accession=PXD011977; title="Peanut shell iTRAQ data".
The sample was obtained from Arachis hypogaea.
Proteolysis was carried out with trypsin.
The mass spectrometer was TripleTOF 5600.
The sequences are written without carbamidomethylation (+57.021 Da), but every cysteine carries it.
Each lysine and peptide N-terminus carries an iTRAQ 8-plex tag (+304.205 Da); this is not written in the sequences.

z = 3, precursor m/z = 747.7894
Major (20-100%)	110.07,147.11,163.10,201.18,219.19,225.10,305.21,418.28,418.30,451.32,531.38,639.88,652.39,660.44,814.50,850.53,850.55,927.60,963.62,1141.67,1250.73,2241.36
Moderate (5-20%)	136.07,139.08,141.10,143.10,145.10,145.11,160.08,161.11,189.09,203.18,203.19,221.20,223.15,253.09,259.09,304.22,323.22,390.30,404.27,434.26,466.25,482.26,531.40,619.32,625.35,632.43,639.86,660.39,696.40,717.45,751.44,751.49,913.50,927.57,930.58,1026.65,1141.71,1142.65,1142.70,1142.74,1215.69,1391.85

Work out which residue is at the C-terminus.
Lysine (K).

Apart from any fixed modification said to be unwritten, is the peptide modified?
None.

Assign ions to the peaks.
y1 +K 451.32, y3 +SN 652.39, y5 +VV 850.53, y6 +I 963.62, y8 +DH 1215.69, b1 +L 418.30, b2 +L 531.38, b3 +E 660.44, b5 +PG 814.50, b6 +L 927.57, b7 +V 1026.65, b8 +D 1141.67, b9++ +H 639.88, b10++ +I 696.40, a1 390.30, a3 632.43, PGLVD internal 482.26

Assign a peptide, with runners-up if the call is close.
LLEPGLVDHIVVSNK
Estimated probability: 0.99
Not ruled out: none in contention

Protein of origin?
AAA+ ATPase domain-containing protein (Ahy_A03g016729, A0A445E465), residues 170 to 184 (not unique: other genes encoding it, 2).

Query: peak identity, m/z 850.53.
At m/z 850.53: y5, corresponding to the last 5 residues (VVSNK), charge 1+.

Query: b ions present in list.
b1, b2, b3, b5, b6, b7, b8, b9 and b10.

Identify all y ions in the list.
y1, y3, y5, y6 and y8.